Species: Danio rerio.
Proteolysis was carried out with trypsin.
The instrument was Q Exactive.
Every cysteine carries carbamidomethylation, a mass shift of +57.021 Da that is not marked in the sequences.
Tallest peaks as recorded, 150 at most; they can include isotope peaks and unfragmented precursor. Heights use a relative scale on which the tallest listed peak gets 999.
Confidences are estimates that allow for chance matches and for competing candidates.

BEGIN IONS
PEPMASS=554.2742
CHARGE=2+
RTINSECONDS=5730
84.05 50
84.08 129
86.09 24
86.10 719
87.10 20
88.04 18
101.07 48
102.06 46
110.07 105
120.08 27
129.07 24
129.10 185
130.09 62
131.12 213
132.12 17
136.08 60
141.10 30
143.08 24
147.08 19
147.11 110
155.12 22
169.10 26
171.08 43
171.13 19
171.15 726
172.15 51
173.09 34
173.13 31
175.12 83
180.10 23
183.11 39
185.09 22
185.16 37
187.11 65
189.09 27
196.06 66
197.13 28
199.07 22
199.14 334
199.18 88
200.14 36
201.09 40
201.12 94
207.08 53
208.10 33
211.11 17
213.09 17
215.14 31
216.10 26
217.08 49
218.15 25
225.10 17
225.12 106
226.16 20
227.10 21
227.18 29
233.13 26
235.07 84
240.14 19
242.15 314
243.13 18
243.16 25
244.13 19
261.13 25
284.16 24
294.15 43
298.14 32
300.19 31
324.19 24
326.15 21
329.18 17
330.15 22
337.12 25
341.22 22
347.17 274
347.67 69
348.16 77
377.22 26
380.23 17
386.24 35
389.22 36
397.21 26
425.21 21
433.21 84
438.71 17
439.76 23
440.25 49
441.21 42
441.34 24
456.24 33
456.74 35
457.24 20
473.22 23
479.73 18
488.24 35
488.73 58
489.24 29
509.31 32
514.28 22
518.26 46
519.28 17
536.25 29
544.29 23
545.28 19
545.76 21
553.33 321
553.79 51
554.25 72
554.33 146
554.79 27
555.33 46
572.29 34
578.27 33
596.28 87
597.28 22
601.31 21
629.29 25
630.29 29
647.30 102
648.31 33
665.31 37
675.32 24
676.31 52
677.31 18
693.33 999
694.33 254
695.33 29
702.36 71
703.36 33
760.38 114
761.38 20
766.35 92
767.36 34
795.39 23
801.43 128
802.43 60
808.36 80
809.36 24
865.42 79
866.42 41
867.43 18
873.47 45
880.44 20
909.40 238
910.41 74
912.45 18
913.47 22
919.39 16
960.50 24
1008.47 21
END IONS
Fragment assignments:
  175.12 y1 +R
  433.21 y4 +GNS
  596.28 y5 +Y
  693.33 y6 +P
  347.17 y6^2
  808.36 y7 +D
  909.40 y8 +T
  1008.47 y9 +V
  199.14 b2 +VV
  300.19 b3 +T
  578.27 y5-H2O
  676.31 y6-NH3
  171.15 a2
  545.76 parent-NH3^2
  136.08 immonium Y
  172.15 a2+i
  347.67 y6^2+i
  597.28 y5+i
  677.31 y6-NH3+i
  694.33 y6+i
  695.33 y6+2i
  809.36 y7+i
  910.41 y8+i
Call: VVTDPYGNSR - 99%
Theoretical neutral mass: 1106.5356 Da
Precursor error: -1.6 ppm
Backbone bonds with an ion: 7 of 9
Stretches of unproven order: G7-S9
Likely interfering peptide: LQVTSHFM(+15.99)K [z=2] - y1 147.11, b2 242.15, y2 294.15, b3 341.22, y5 665.31, y6 766.35, y7 865.42